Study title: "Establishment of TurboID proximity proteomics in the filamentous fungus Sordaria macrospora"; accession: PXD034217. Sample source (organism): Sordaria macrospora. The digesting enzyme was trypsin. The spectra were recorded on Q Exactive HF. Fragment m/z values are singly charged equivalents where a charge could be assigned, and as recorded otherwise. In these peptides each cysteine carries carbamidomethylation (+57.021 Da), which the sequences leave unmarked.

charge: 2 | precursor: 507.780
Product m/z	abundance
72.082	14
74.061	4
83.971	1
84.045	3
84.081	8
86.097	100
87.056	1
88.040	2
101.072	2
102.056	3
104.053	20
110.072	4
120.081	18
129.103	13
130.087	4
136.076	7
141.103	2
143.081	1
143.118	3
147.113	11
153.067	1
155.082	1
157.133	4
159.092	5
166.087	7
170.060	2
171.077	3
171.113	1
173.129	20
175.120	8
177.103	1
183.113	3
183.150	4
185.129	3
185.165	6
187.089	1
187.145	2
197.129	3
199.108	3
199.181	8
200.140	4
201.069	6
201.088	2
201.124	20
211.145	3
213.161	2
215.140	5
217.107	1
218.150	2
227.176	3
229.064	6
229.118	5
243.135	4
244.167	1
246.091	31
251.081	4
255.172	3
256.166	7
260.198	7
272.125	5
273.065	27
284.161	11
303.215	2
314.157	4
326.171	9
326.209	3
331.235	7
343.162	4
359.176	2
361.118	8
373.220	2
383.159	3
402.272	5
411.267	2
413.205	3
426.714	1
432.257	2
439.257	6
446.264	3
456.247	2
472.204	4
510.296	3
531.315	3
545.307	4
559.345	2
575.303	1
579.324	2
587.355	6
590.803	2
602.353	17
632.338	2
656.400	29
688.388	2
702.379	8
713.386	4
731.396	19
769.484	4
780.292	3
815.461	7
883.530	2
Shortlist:
- MNLPIDLAK, 90%
Formula: C45H79N11O13S | Calculated mass: 1013.5580 Da | Intensity explained: 44% | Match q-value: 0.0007 | Protein: RNA helicase (SMACR_04342, A0A8S9A3V3) | Location: 1957-1965 | Taxon: Sordaria macrospora | Order not shown by the fragments: none
Fragment assignments:
| m/z | ion |
|---|---|
| 84.08 | K-NH3 immonium |
| 86.10 | L/I immonium |
| 87.06 | N immonium |
| 88.04 | D immonium |
| 104.05 | M immonium |
| 129.10 | y(1)-H2O |
| 130.09 | y(1)-NH3 |
| 147.11 | y(1) |
| 200.14 | y(2)-H2O |
| 201.12 | y(2)-NH3 |
| 218.15 | y(2) |
| 229.06 | b(2)-NH3 |
| 246.09 | b(2) |
| 326.17 | int. PID |
| 331.24 | y(3) |
| 359.18 | b(3) |
| 439.26 | int. LPID |
| 446.26 | y(4) |
| 510.30 | int. PIDLA |
| 559.35 | y(5) |
| 656.40 | y(6) |
| 769.48 | y(7) |
| 883.53 | y(8) |